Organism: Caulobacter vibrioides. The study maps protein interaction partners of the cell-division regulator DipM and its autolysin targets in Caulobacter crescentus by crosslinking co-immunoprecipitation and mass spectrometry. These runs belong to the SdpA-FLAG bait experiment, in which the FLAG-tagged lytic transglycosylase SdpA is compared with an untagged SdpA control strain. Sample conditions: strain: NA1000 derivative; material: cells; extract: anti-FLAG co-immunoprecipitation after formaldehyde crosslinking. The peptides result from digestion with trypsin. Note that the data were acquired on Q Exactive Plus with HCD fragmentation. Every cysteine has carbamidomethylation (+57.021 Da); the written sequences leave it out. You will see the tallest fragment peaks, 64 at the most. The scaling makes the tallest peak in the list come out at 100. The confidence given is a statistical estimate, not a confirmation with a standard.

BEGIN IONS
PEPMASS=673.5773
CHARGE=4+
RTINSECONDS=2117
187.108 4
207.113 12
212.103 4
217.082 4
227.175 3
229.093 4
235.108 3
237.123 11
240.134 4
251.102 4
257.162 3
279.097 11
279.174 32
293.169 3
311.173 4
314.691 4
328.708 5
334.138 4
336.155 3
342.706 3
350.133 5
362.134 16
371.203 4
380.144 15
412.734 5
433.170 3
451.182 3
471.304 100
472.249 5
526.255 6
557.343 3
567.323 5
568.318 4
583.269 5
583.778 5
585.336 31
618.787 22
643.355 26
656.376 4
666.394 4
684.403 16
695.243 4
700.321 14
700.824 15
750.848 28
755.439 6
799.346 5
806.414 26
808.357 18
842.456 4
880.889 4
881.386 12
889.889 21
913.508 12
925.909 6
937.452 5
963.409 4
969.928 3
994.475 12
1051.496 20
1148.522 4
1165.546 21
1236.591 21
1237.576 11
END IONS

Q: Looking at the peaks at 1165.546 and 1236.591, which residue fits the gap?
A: Difference 71.045, in line with alanine (A) (residue mass 71.037).

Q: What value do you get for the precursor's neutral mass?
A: Applying (m/z − 1.00728) × 4 yields 2690.280 Da.

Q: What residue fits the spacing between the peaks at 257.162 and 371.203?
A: Gap 114.041: asparagine (N), residue mass 114.043.

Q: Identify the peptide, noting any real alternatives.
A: AGKNTIVASAYDTYANGGMYGDPAKR
Confidence: confident, 99%
Runners-up: n/a

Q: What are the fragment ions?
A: y4+ 471.304 | b6+ 585.336 | y14++ 750.848 | y7+ 806.414 | y6+ 643.355 | y12++ 618.787 | y11+ 1165.546 | y12+ 1236.591 | y16++ 889.889 | y10+ 1051.496 | y15++ 808.357 | b7+ 684.403 | internal-YDT-H2O 362.134 | y13++ M+1 700.824 | internal-YDT 380.144 | y13++ 700.321 | b10+ 913.508 | y9+ 994.475 | internal-AY-CO 207.113 | y16-NH3++ 881.386 | internal-YD 279.097 | b8+ 755.439 | y10++ 526.255 | y11++ 583.269 | b9-H2O++ 412.734 | y8+ 937.452 | b6-H2O+ 567.323 | b5+ 472.249 | y15-H2O++ 799.346 | internal-AYD 350.133 | internal-NGG 229.093 | internal-DT 217.082 | y16-H2O++ 880.889 | y11-NH3+ 1148.522 | b3-NH3+ 240.134 | b6-NH3+ 568.318 | b7-H2O+ 666.394 | internal-YD-CO 251.102 | b9+ 842.456 | b4+ 371.203 | b3+ 257.162 | internal-AY 235.108 | internal-YGDP 433.170 | a6+ 557.343 | internal-AYDT 451.182 | b7++ 342.706 | internal-TYA 336.155 | b6++ 293.169

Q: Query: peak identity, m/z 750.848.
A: The ion y14++ accounts for m/z 750.848: the last 14 residues (TYANGGMYGDPAKR), charge 2+.